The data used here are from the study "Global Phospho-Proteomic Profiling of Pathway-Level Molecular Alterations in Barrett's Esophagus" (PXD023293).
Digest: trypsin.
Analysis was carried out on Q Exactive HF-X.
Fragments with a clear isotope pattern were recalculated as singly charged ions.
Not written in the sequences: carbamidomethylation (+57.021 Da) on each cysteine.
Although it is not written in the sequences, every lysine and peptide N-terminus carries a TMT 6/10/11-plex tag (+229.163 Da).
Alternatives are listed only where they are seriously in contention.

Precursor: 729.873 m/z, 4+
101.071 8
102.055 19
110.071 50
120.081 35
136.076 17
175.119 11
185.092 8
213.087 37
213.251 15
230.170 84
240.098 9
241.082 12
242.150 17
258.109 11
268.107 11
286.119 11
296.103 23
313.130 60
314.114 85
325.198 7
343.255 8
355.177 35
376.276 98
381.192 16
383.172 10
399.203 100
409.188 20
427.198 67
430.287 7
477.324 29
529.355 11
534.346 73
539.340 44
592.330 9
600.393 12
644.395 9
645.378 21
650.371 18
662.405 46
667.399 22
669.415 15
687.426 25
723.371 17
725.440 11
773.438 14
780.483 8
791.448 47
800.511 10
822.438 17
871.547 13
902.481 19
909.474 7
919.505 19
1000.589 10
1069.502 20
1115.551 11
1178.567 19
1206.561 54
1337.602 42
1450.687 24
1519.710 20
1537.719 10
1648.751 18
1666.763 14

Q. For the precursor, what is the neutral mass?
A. It is 2915.463 Da, since (m/z − 1.00728) × 4 gives that value.

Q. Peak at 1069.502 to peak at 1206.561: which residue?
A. Gap 137.059: histidine (H), residue mass 137.059.

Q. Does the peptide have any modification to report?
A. Modifications to report: none.

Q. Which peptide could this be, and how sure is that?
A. AYGAMVSCHMLSELEEVIQYK (0.99)

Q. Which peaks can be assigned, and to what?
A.
376.276  y1
539.340  y2
667.399  y3
780.483  y4
592.330  b4
723.371  b5
822.438  b6
909.474  b7
1069.502  b8
1206.561  b9
1337.602  b10
1450.687  b11
1537.719  b12
1666.763  b13
650.371  y3-NH3
1519.710  b12-H2O
1648.751  b13-H2O
1178.567  a9
101.071  imm. Q
102.055  imm. E
110.071  imm. H
136.076  imm. Y
230.170  tag ion